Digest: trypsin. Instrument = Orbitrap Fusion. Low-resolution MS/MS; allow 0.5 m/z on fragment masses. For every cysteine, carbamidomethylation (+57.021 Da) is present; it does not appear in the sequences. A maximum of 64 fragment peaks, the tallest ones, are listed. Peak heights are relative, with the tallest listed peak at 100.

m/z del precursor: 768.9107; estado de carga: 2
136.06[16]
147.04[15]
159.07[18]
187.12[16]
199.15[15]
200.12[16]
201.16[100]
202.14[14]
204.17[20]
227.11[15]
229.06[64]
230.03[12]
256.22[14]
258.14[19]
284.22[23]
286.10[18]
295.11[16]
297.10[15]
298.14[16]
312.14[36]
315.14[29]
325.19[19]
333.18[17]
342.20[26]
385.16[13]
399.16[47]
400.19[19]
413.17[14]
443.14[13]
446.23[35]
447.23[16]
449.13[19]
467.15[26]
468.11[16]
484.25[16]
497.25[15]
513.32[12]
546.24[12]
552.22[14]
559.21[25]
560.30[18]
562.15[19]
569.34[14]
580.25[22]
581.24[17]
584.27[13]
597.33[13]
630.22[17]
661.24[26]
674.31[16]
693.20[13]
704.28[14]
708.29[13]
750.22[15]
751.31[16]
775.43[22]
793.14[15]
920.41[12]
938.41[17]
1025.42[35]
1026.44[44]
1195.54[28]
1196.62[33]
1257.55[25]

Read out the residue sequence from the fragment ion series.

For the precursor at m/z 768.9107 in charge state 2+, the neutral mass is 1535.807 Da.

Beginning at water plus a proton (19.018), read the y ions from the C-terminus:
y1 147.04: +128.02 = K/Q
y2 204.17: +57.13 = G
y3 333.18: +129.01 = E
y4 446.23: +113.05 = L/I
y5 559.21: +112.98 = L/I
y6 674.31: +115.10 = D
y7 775.43: +101.12 = T
y8 938.41: +162.98 = Y
y9 1025.42: +87.01 = S
y11 1195.54: +170.12 = tentatively A + V, or G + L/I, order unknown
Going from the last y ion to the whole peptide (MH+): 341.27 = an unread stretch

Beginning at a proton (1.007), read the b ions from the N-terminus:
b2 229.06: +228.05 = tentatively D + L/I, or E + V, or M + P, or N + N, order unknown
b3 342.20: +113.14 = L/I
b4 399.16: +56.96 = G

The complement of y 1025.42 lies 113.24 from b 399.16: L/I

Result: <228.05>LGLSYTDLLEG(K/Q), incomplete where a mass is shown. Mass does not tell L from I, so L stands for either.

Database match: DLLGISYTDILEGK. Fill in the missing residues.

Gap 228.05 -> DL (228.111)
The whole peptide comes to 1535.808 Da, against 1535.807 measured.

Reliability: 0.99
Peaks accounted for: 136.06 [immonium Y]; 147.04 [y1]; 201.16 [a2]; 204.17 [y2]; 229.06 [b2]; 315.14 [y3-H2O]; 333.18 [y3]; 342.20 [b3]; 399.16 [b4]; 446.23 [y4]; 484.25 [a5]; 513.32 [y9++]; 559.21 [y5]; 674.31 [y6]; 775.43 [y7]; 920.41 [y8-H2O]; 938.41 [y8]; 1025.42 [y9]; 1195.54 [y11]